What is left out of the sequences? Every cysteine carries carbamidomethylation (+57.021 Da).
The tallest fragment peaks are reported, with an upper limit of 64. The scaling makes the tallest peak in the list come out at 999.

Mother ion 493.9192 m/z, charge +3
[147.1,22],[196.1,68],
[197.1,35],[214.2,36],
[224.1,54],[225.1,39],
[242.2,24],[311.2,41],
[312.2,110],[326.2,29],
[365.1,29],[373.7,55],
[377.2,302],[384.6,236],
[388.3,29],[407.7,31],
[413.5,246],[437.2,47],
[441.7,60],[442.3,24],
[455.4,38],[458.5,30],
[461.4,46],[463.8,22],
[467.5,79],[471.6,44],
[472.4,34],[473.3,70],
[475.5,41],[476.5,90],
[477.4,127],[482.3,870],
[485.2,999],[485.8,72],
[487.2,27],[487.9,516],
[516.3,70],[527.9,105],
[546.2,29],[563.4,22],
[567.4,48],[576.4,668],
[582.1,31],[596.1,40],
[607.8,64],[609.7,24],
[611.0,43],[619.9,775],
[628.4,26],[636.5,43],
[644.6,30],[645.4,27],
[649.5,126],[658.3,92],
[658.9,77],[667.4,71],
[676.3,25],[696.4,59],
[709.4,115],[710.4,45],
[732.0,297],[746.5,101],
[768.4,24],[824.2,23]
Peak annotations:
| m/z | ion |
|---|---|
| 147.1 | y1 |
| 377.2 | y6^2 |
| 477.4 | y8^2 |
| 527.9 | y9^2 |
| 576.4 | y10^2 |
| 384.6 | y10^3 |
| 619.9 | y11^2 |
| 413.5 | y11^3 |
| 242.2 | b2 |
| 311.2 | b3-H2O |
| 312.2 | b3-NH3 |
| 709.4 | b7-H2O |
| 658.3 | b12-H2O^2 |
| 214.2 | a2 |
| 487.9 | precursor-H2O^3 |
| 710.4 | b7-H2O isotope |
Top candidate: QLSPTAEERYGTK (99%)
PTMs: none | Formula: C63H102N18O23 | Theoretical neutral mass: 1478.7365 Da | Bonds covered: 6 of 12 | From protein: Dihydrolipoyllysine-residue acetyltransferase component of acetoin cleaving system (acoC, O31550) | Residues: 214-226 | Precursor neutral mass: 1478.736 Da

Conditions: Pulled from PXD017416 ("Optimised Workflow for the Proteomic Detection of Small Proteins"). Source species: Bacillus subtilis subsp. subtilis str. 168. Cells sonicated; optional small-protein enrichment on 8.5 nm pore styrene-divinylbenzene resin; TCEP/iodoacetamide; digestion with trypsin, Lys-C or Arg-C (RapiGest in main experiment); C18 tips; nanoLC C18 20 cm; top20 CID on Orbitrap Elite or top10 HCD on Q Exactive. Sample details: strain: 168 trp+; material: cells; extract: Lys-C digest; method: LTQ Orbitrap Elite, CID. The digestion used trypsin. These are CID spectra. The fragment scans are low resolution (about ±0.5 m/z).